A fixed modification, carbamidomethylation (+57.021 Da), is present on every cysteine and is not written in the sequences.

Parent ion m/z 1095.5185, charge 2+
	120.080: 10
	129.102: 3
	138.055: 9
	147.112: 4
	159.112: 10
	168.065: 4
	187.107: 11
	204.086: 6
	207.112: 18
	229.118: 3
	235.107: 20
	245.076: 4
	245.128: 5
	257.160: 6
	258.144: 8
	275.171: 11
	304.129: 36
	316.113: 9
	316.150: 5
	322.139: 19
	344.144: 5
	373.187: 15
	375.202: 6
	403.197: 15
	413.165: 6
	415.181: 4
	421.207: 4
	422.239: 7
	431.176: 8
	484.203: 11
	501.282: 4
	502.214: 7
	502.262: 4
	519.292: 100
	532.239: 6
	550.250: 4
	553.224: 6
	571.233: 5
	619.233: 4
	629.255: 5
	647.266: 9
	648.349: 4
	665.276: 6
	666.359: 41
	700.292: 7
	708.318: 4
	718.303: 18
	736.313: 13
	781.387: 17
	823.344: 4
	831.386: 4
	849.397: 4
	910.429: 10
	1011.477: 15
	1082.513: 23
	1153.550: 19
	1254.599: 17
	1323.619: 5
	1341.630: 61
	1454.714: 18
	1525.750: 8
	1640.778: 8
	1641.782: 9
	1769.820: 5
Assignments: immonium F 120.08, y1-H2O 129.10, y1 147.11, int. SV-CO 159.11, int. SV 187.11, a2 207.11, int. VE 229.12, b2 235.11, int. ED 245.08, int. FP 245.13, y2-H2O 257.16, y2-NH3 258.14, y2 275.17, b3-H2O 304.13, int. EDA 316.11, int. SVE 316.15, b3 322.14, int. VED 344.14, int. PFQ 373.19, b4-H2O 403.20, int. VEDA 415.18, b4 421.21, y3 422.24, int. SVED 431.18, y4-H2O 501.28, y4-NH3 502.26, y4 519.29, b5-H2O 532.24, b5 550.25, b6-H2O 647.27, b6 665.28, y5 666.36, a7 708.32, b7-H2O 718.30, b7 736.31, y6 781.39, b8-H2O 831.39, b8 849.40, y7 910.43, y8 1011.48, y9 1082.51, y10 1153.55, y11 1254.60, y12-H2O 1323.62, y12 1341.63, y13 1454.71, y14 1525.75, y15 1640.78, y15 isotope 1641.78, y16 1769.82
Putative peptide: SFSVEDAISTAATEDFPFQK (0.99)
Molecular formula: C98H144N22O35
Mass error: +2.7 ppm
Bond coverage: 18 of 19
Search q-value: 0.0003
Protein match: Growth/differentiation factor 2 (Gdf2, Q9WV56)
Protein positions: 110-129
Taxon: Mus musculus
Neutral mass: 2189.022 Da
Order not shown by the fragments: S1-F2

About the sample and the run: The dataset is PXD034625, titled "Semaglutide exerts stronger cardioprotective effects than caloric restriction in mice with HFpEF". Taxonomy: Mus musculus. Aged female mice were fed a high-fat diet with angiotensin II infusion to model HFpEF, then treated with semaglutide, vehicle or pair feeding, and compared with chow controls. Left ventricle and plasma proteomes were measured. Recorded for this sample: material: blood plasma. The peptides come from proteins digested with trypsin. Fragmentation | HCD.